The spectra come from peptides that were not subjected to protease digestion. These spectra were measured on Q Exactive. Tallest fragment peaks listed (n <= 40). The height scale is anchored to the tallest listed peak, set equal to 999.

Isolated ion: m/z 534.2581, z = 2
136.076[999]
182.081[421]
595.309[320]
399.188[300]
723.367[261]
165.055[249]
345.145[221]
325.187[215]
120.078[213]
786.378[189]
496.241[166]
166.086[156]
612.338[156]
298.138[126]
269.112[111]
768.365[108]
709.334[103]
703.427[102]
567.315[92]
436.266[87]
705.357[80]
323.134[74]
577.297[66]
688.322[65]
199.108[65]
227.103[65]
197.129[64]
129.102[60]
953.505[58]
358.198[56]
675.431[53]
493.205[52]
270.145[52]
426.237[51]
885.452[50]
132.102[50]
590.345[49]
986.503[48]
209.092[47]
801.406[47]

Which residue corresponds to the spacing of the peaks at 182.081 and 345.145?
Peak-to-peak difference 163.064; matches tyrosine (Y), residue mass 163.063.

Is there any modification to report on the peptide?
No modification to report.

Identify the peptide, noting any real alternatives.
TPAEPVQYY
Chance of being right: 99%

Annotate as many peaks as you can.
immonium Y (136.076), y1 (182.081), internal-PV (197.129), b2 (199.108), internal-EP-H2O (209.092), internal-EP (227.103), b3 (270.145), internal-PAE (298.138), internal-PVQ (325.187), y2 (345.145), b4 (399.188), b5 (496.241), a6 (567.315), b6-H2O (577.297), b6 (595.309), b7-H2O (705.357), b7 (723.367)

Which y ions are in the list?
y1 and y2.